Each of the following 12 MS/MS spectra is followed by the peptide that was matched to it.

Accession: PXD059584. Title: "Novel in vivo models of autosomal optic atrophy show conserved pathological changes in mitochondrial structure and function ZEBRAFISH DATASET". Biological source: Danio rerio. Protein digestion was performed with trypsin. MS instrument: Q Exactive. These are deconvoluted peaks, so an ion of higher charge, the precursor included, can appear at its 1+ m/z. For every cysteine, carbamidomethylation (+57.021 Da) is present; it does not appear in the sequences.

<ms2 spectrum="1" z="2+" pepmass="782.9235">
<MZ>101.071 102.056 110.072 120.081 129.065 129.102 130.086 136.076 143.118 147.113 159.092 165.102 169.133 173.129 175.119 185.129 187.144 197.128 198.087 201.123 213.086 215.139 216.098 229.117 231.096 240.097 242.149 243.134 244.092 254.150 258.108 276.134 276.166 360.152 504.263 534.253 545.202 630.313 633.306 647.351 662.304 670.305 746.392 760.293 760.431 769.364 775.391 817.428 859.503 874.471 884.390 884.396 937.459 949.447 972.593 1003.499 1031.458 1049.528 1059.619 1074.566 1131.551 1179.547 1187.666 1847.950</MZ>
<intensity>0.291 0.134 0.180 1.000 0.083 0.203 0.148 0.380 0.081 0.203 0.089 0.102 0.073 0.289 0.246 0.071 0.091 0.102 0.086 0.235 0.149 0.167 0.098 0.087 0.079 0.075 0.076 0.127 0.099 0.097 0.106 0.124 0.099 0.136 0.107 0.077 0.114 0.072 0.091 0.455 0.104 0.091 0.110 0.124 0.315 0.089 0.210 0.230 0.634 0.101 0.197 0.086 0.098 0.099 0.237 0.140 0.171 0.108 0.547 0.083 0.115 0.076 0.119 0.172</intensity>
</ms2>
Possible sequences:
#1 ETFQSIVLPVFER, 0.99
Chemical formula: C73H113N17O21 | Bonds covered: 8 of 12 | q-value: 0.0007
Assigned peaks:
ion	m/z
imm Q	101.07
a1	102.06
imm F	120.08
y1	175.12
b2-H2O	213.09
b2	231.10
b3-H2O	360.15
y5-NH3	630.31
y5	647.35
y6	760.43
y7	859.50
y8	972.59
y9	1059.62
y10	1187.67

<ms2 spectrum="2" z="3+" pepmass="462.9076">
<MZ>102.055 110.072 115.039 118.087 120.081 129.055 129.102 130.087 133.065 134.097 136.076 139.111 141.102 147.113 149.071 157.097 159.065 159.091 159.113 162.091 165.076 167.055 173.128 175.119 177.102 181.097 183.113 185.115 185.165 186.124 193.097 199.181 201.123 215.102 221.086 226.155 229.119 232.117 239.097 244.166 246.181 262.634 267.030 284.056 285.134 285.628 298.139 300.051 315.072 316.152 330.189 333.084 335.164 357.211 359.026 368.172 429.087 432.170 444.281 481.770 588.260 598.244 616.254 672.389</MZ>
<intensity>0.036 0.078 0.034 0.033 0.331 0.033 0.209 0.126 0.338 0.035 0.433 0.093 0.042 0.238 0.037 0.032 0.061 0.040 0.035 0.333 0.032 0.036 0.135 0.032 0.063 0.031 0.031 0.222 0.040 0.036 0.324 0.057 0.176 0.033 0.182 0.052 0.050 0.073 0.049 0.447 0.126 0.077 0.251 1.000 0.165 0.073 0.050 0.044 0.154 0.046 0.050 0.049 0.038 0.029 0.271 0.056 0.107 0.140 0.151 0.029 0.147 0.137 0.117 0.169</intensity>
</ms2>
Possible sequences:
#1 FHM[+15.9949]PSVDISLPK, 0.99
Chemical formula: C63H99N15O18S | Bonds covered: 7 of 11 | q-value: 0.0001
Assigned peaks:
ion	m/z
imm H	110.07
imm F	120.08
y1-H2O	129.10
y1-NH3	130.09
y1	147.11
y2-H2O	226.16
y2	244.17
b2	285.13
internal DIS-H2O	298.14
internal DIS	316.15
b3-CH4SO	368.17
b3	432.17
y4	444.28
a5	588.26
b5-H2O	598.24
b5	616.25
y6	672.39

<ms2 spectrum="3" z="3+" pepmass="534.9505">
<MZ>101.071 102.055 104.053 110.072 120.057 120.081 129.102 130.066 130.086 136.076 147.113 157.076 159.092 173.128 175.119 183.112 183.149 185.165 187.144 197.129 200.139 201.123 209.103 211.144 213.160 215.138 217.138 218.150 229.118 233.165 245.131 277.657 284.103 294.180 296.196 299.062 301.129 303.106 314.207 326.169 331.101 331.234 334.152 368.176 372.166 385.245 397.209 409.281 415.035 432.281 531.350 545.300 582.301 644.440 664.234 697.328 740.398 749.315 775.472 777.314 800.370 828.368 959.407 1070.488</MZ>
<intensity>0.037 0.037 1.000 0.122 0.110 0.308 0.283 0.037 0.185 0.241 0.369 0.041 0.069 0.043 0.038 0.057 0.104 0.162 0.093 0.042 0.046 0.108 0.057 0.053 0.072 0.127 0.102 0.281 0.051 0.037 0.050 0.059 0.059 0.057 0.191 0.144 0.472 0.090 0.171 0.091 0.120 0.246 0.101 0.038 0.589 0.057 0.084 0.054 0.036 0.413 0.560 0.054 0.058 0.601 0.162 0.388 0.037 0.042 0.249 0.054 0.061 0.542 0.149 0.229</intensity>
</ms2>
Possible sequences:
#1 YHAPLDMMLVTLAK, 0.99
Chemical formula: C73H119N17O19S2 | Bonds covered: 11 of 13 | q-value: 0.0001
Assigned peaks:
ion	m/z
imm M	104.05
imm H	110.07
y1-H2O	129.10
y1-NH3	130.09
imm Y	136.08
y1	147.11
internal PL-CO	183.15
internal LV-CO	185.17
internal TL-CO	187.14
internal TL-H2O	197.13
y2-H2O	200.14
y2-NH3	201.12
internal HA	209.10
internal PL	211.14
internal LV	213.16
internal TL	215.14
internal ML-CO	217.14
y2	218.15
internal LD	229.12
internal ML	245.13
b2	301.13
y3-NH3	314.21
internal PLD	326.17
y3	331.23
b3	372.17
internal VTLA	385.25
internal APLD	397.21
y4	432.28
y5	531.35
b5	582.30
b6	697.33
y7	775.47
a7	800.37
b7	828.37
b8	959.41

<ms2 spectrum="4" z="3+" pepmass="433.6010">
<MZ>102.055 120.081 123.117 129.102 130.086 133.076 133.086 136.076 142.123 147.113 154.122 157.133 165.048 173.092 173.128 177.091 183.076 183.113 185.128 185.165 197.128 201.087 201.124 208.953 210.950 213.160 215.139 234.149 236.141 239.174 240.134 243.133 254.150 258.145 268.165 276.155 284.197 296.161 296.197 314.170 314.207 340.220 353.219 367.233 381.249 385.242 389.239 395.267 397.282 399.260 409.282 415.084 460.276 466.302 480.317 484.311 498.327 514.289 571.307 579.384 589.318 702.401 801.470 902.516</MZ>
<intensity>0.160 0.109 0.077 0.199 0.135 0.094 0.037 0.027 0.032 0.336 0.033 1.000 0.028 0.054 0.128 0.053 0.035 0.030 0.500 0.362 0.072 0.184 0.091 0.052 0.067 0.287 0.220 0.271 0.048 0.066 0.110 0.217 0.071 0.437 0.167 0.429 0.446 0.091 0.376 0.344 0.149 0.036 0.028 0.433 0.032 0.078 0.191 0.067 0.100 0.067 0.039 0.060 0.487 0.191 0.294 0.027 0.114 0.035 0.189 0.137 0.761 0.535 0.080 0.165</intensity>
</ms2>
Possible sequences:
#1 AIVLTVIEAIEK, 0.99
Chemical formula: C60H107N13O18 | Bonds covered: 10 of 11 | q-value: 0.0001
Assigned peaks:
ion	m/z
imm E	102.06
y1-H2O	129.10
y1-NH3	130.09
y1	147.11
a2	157.13
internal EA-CO	173.09
internal TV-CO	173.13
internal EA-H2O	183.08
internal TV-H2O	183.11
b2	185.13
internal IV-CO	185.17
internal LT-H2O	197.13
internal EA	201.09
internal TV	201.12
internal IV	213.16
internal LT	215.14
internal IE	243.13
y2-H2O	258.15
y2	276.16
b3	284.20
internal IEA-H2O	296.16
internal VLT-H2O	296.20
internal IEA	314.17
internal VLT	314.21
y3	389.24
b4	397.28
y4	460.28
b5-H2O	480.32
b5	498.33
y5-H2O	571.31
b6-H2O	579.38
y5	589.32
y6	702.40
y7	801.47
y8	902.52

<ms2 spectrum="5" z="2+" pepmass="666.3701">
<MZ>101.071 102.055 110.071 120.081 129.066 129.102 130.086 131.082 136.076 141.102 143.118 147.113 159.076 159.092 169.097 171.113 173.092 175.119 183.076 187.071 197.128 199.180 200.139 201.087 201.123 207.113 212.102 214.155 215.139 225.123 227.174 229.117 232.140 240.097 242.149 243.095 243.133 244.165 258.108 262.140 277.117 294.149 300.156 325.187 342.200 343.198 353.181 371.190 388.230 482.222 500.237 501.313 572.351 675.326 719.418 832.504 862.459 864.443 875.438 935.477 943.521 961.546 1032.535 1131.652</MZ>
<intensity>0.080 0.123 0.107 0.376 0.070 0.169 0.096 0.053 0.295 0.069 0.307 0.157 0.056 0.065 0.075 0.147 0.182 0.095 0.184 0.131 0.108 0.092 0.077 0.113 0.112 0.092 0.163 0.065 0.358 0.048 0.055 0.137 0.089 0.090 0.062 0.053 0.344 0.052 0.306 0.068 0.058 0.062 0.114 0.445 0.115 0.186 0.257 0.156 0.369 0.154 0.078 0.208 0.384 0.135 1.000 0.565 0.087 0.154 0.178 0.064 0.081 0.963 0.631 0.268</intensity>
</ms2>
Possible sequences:
#1 EAGIEIFAIGVGR, 0.99
Chemical formula: C60H98N16O18 | Bonds covered: 10 of 12 | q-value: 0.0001
Assigned peaks:
ion	m/z
internal AG-CO	101.07
a1	102.06
imm F	120.08
internal AG	129.07
internal GI-CO	143.12
internal GI	171.11
a2	173.09
y1	175.12
b2-H2O	183.08
b2	201.09
internal IE-CO	215.14
internal IE-H2O	225.12
y2	232.14
b3-H2O	240.10
internal AGI	242.15
internal IE	243.13
b3	258.11
internal GIE	300.16
a4	343.20
b4-H2O	353.18
b4	371.19
y4	388.23
b5-H2O	482.22
b5	500.24
y5	501.31
y6	572.35
y7	719.42
y8	832.50
y9	961.55
y11	1131.65

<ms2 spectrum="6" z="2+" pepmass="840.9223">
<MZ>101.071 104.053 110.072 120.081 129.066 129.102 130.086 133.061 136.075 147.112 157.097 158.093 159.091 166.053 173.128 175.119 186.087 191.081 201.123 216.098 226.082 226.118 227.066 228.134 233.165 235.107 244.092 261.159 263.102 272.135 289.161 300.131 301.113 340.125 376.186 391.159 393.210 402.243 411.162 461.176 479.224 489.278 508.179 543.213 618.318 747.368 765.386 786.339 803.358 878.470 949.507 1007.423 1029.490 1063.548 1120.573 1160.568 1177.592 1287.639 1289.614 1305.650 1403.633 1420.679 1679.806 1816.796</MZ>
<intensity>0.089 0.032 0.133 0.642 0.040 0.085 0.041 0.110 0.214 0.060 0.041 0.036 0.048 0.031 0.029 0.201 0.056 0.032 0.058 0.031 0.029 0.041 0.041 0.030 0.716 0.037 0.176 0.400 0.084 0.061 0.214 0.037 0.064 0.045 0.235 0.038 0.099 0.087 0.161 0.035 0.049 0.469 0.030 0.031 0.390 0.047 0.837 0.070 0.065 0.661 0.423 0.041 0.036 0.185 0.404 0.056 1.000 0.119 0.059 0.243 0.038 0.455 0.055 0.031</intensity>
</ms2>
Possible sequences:
#1 LFDQGGNALFESINR, 0.99
Chemical formula: C74H113N21O24 | Bonds covered: 13 of 14 | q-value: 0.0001
Assigned peaks:
ion	m/z
imm Q	101.07
imm F	120.08
y1-NH3	158.09
internal SI-CO	173.13
y1	175.12
internal QG	186.09
internal SI	201.12
internal DQ-CO	216.10
internal IN	228.13
a2	233.17
internal FD-CO	235.11
internal DQ	244.09
b2	261.16
internal FD	263.10
y2-NH3	272.14
y2	289.16
internal GGNA	300.13
internal DQG	301.11
b3	376.19
internal FDQ	391.16
y3	402.24
y4	489.28
y5	618.32
y6	765.39
b8-NH3	786.34
b8	803.36
y7	878.47
y8	949.51
y9	1063.55
y10	1120.57
y11-NH3	1160.57
y11	1177.59
y12-H2O	1287.64
y12	1305.65
y13	1420.68

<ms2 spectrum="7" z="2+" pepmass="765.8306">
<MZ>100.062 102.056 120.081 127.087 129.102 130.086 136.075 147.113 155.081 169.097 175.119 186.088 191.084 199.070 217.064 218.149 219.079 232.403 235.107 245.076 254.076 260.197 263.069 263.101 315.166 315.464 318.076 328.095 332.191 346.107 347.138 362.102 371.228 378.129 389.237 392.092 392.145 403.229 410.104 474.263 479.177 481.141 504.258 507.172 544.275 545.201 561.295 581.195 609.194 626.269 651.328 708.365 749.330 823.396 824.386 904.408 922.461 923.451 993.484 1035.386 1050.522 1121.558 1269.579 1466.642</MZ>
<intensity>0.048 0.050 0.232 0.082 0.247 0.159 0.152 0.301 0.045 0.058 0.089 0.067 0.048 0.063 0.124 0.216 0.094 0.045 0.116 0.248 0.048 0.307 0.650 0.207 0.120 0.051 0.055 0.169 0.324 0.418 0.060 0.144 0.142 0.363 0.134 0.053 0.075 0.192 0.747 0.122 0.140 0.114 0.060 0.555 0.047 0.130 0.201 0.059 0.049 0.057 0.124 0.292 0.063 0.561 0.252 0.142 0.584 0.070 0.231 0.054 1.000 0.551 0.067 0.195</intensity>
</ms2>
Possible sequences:
#1 M[+15.9949]DM[+15.9949]AGAVDFSAANAK, 0.99
Chemical formula: C62H99N17O24S2 | Bonds covered: 13 of 14 | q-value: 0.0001
Assigned peaks:
ion	m/z
imm F	120.08
y1-H2O	129.10
y1-NH3	130.09
y1	147.11
internal AN	186.09
internal M[+15.9949]A-CO	191.08
b2-CH4SO	199.07
y2	218.15
internal M[+15.9949]A	219.08
internal FS	235.11
b2	263.07
internal DF	263.10
y3-NH3	315.17
y3	332.19
b3-CH4SO	346.11
internal M[+15.9949]AGA	347.14
b3-H2O	392.09
y4	403.23
b3	410.10
y5	474.26
b4	481.14
y6-NH3	544.28
b6-CH4SO	545.20
y6	561.30
b6	609.19
y7	708.37
y8	823.40
y9	922.46
y10	993.48
y11	1050.52
y12	1121.56

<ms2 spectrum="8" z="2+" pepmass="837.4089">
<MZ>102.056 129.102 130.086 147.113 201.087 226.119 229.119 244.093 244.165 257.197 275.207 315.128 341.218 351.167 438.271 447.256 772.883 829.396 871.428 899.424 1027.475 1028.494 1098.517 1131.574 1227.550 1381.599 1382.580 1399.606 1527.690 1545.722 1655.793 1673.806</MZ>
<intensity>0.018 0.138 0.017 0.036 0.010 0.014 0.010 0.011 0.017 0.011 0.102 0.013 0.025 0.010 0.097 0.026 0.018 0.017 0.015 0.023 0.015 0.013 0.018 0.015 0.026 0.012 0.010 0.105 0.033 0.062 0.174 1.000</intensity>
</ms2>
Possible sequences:
#1 ENALDRAEQAEGDKK, 0.99
Chemical formula: C67H112N22O28 | Bonds covered: 10 of 14 | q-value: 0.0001
Assigned peaks:
ion	m/z
a1	102.06
y1-H2O	129.10
y1-NH3	130.09
y1	147.11
b2	244.09
y2-H2O	257.20
y2	275.21
b3	315.13
y4	447.26
y14++	772.88
a8	871.43
b8	899.42
b9	1027.48
b10	1098.52
y10	1131.57
b11	1227.55
b13-H2O	1381.60
b13-NH3	1382.58
b13	1399.61
b14	1527.69
p	1673.81

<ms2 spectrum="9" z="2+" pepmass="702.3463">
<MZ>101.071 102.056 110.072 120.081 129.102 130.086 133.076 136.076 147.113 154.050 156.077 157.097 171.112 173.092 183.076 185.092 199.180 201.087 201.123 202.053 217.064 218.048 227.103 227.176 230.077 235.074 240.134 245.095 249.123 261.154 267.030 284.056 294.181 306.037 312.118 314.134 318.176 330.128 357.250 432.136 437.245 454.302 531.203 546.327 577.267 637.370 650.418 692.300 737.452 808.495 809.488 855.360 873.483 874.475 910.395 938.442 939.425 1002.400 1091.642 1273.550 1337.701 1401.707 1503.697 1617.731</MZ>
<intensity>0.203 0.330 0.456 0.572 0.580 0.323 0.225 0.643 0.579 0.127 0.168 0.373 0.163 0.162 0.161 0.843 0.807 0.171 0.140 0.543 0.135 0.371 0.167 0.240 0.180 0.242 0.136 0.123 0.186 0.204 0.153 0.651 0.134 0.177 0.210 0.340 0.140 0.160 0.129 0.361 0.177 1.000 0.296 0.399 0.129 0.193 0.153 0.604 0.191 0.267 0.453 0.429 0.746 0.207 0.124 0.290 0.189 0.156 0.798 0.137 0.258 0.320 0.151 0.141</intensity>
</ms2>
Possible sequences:
#1 DSDNVPM[+15.9949]VLVGNK, 0.90
Chemical formula: C58H98N16O22S | Bonds covered: 5 of 12 | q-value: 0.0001
Assigned peaks:
ion	m/z
y1-H2O	129.10
y1-NH3	130.09
y1	147.11
y2	261.15
y3	318.18
b4	432.14
y8++	437.25
b5	531.20
y8-CH4SO	809.49
y8	873.48

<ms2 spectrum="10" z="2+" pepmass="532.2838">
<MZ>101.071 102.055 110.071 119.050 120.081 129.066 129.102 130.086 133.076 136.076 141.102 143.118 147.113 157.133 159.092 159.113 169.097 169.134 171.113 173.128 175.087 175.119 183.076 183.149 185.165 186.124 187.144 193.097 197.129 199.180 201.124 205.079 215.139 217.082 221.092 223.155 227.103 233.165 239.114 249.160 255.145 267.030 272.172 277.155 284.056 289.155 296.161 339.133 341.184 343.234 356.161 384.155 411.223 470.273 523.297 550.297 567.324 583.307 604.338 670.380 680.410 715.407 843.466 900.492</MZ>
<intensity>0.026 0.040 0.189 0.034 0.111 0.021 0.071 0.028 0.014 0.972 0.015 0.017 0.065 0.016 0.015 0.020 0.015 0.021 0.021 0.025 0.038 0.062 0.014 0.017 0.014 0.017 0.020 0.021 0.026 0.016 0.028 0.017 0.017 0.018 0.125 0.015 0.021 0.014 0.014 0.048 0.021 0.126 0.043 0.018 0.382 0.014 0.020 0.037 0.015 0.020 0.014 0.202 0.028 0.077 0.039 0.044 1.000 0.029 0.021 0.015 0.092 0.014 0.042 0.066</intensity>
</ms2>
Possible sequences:
#1 YGYLPPTPR, 0.99
Chemical formula: C51H74N12O13 | Bonds covered: 7 of 8 | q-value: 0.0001
Assigned peaks:
ion	m/z
imm Y	136.08
y1	175.12
a2	193.10
b2	221.09
internal YL-CO	249.16
y2-NH3	255.15
y2	272.17
internal YL	277.16
internal PPT	296.16
a3	356.16
b3	384.16
y4	470.27
y5-NH3	550.30
y5	567.32
y6	680.41
y7	843.47
y8	900.49

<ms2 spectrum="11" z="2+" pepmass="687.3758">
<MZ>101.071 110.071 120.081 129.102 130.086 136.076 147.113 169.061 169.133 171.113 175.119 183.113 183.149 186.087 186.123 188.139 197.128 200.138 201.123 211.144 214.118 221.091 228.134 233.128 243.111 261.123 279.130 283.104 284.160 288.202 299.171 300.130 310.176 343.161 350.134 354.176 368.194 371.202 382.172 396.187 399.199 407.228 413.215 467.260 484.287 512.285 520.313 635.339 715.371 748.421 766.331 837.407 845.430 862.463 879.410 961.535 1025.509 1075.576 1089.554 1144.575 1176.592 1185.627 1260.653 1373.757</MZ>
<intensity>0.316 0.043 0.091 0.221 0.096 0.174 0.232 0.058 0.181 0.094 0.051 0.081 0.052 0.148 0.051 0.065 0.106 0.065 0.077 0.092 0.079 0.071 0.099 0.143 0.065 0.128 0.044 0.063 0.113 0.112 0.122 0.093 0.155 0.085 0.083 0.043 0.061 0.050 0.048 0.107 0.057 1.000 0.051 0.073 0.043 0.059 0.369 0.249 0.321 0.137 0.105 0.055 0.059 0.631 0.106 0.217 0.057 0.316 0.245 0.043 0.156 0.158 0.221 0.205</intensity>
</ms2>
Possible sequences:
#1 IGQNVNIDLPYK, 0.99
Chemical formula: C62H100N16O19 | Bonds covered: 11 of 11 | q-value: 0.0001
Assigned peaks:
ion	m/z
imm Q	101.07
y1-H2O	129.10
y1-NH3	130.09
imm Y	136.08
y1	147.11
b2	171.11
internal LP-CO	183.15
internal GQ	186.09
internal NV-CO	186.12
internal NI-CO	200.14
internal LP	211.14
internal NV	214.12
internal NI	228.13
internal PY-CO	233.13
internal PY	261.12
b3	299.17
internal GQN	300.13
y2	310.18
internal NID	343.16
b4-NH3	396.19
internal GQNV	399.20
y3	407.23
b4	413.22
a5	484.29
b5	512.29
y4	520.31
y5	635.34
y6	748.42
b8-NH3	837.41
y7	862.46
y8	961.54
y9	1075.58
y10-H2O	1185.63
y11	1260.65

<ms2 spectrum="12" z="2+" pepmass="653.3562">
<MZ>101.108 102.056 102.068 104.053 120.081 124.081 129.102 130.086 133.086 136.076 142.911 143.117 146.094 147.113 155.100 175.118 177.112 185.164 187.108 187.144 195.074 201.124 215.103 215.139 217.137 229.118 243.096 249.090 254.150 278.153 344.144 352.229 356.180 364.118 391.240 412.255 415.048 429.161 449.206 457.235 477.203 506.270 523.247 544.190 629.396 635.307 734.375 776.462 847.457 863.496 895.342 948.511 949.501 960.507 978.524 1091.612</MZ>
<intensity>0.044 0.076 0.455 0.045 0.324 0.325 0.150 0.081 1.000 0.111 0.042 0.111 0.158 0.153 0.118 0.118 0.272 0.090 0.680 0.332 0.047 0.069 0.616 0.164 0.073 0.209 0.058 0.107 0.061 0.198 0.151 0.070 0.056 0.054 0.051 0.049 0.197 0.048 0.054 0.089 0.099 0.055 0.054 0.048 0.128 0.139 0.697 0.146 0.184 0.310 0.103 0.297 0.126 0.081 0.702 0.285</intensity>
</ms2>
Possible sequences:
#1 DVIDSFLDLIR, 0.99
Chemical formula: C59H96N14O19 | Bonds covered: 6 of 10 | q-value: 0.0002
Assigned peaks:
ion	m/z
imm F	120.08
y1	175.12
a2	187.11
b2	215.10
y5	629.40
y6	776.46
y7	863.50
y8-H2O	960.51
y8	978.52
y9	1091.61